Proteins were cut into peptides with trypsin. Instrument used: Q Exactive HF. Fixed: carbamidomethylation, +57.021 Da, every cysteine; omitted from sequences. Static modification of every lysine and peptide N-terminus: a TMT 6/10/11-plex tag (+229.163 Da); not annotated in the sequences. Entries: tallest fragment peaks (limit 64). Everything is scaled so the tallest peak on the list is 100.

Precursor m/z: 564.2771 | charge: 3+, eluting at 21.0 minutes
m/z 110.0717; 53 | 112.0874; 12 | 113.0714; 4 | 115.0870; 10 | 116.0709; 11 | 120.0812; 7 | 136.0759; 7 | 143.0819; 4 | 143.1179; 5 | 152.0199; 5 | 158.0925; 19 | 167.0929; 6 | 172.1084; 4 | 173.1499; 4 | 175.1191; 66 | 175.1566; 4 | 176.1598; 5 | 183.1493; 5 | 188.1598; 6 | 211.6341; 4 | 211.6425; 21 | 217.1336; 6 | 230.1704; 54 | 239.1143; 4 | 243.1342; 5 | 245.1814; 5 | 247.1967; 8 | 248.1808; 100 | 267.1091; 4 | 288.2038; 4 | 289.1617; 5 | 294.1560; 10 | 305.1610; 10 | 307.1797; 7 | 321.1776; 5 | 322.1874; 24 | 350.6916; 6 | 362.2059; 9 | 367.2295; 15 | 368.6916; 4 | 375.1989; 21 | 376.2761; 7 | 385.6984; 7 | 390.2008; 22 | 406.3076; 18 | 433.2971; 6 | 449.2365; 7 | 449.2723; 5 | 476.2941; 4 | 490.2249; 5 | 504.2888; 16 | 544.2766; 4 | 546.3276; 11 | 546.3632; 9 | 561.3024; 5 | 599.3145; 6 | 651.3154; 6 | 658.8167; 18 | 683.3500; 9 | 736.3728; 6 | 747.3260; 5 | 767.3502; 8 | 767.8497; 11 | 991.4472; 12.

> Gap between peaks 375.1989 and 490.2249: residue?
Here the gap is 115.0260, a match for aspartate (D) with its residue mass of 115.0269.

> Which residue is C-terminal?
R (arginine).

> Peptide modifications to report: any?
Negative.

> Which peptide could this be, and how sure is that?
  CPGRPFQEDAER: 99%

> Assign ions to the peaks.
112.0874	imm. R-NH3
120.0812	imm. F
158.0925	y(1)-NH3
175.1191	y(1)
230.1704	intact tag
350.6916	b(4)^2+
362.2059	a(1)
375.1989	y(3)
390.2008	b(1)
490.2249	y(4)
544.2766	b(3)
651.3154	y(11)^2+
658.8167	b(9)^2+
683.3500	b(4)-NH3
747.3260	y(6)
991.4472	y(8)

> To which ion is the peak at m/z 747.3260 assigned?
It is y(6) at m/z 747.3260: the last 6 residues (QEDAER), charge 1+.

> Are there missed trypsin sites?
No missed sites.